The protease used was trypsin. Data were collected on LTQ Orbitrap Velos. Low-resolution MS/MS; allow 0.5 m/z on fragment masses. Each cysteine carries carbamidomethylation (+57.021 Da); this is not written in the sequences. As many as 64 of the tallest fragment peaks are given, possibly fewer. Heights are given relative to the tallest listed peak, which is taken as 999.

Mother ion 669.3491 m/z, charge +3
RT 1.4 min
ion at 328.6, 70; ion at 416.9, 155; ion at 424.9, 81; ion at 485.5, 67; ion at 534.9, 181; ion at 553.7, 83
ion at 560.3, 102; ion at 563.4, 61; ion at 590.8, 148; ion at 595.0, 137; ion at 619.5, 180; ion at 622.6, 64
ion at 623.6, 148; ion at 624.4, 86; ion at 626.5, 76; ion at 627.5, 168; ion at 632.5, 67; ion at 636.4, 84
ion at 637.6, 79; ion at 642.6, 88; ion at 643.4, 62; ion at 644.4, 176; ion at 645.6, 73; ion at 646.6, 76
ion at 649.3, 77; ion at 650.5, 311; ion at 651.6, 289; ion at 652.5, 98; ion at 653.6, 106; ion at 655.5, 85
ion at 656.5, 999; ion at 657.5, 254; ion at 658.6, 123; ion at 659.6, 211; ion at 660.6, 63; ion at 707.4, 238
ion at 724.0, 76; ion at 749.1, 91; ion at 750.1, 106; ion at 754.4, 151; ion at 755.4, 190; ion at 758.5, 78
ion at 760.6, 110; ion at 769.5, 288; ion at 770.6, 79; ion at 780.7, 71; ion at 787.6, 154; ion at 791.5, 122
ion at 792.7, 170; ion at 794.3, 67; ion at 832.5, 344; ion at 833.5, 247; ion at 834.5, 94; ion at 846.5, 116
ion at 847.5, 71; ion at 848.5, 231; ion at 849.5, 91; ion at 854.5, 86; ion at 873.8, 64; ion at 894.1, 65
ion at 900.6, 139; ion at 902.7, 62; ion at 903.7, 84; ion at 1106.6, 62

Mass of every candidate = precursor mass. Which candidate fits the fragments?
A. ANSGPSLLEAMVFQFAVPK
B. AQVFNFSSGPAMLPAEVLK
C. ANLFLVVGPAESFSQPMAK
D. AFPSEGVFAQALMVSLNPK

Answer B: AQVFNFSSGPAMLPAEVLK.

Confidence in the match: almost certain
Ion assignments: [(534.9, "y10++"), (553.7, "b11++"), (560.3, "b5"), (563.4, "y11++"), (619.5, "b12++"), (650.5, "y13++"), (656.5, "y6"), (657.5, "y6 isotope"), (707.4, "b6"), (724.0, "y14++"), (769.5, "y7"), (770.6, "y7 isotope"), (794.3, "b7"), (854.5, "y16++"), (900.6, "y8"), (1106.6, "b11")]